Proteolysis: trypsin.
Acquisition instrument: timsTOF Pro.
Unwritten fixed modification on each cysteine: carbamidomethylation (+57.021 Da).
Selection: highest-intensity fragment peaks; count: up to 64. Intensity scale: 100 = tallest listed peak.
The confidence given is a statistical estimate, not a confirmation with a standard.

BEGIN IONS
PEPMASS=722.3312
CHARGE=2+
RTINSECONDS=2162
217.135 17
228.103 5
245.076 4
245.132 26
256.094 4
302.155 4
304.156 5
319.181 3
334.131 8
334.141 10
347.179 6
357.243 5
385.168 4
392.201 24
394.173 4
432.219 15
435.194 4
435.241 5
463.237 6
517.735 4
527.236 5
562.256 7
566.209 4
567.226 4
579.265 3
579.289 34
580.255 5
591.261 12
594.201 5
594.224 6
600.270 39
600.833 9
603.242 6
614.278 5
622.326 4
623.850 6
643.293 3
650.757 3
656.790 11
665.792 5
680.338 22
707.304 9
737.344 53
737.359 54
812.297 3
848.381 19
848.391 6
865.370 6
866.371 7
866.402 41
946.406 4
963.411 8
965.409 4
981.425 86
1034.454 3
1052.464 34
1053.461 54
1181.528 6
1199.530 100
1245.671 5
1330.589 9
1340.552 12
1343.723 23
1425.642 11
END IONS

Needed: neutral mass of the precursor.
Multiplying (m/z − 1.00728) by 2 gives a neutral mass of 1442.648 Da.

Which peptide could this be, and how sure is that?
1. LMFADEGTFQER | secure

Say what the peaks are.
{"y10": 1199.530, "y8": 981.425, "y6": 737.359, "y7": 866.402, "y10(2+)": 600.270, "y4": 579.289, "y9": 1052.464, "b2": 245.132, "b3": 392.201, "y5": 680.338, "a2": 217.135, "y3": 432.219, "y10-H2O(2+)": 591.261, "y11-H2O(2+)": 656.790, "int(FAD)": 334.141, "b6": 707.304, "y11": 1330.589, "y8-H2O": 963.411, "y4-NH3": 562.256, "b4": 463.237, "y10-H2O": 1181.528, "y7-H2O": 848.391, "b8": 865.370, "y11(2+)": 665.792, "y2": 304.156, "a4": 435.241, "int(DE)": 245.076, "y9-H2O(2+)": 517.735, "y9-H2O": 1034.454}

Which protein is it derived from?
Acyl-[acyl-carrier-protein]--UDP-N-acetylglucosamine O-acyltransferase (lpxA, B8GWR1), residues 216 to 227.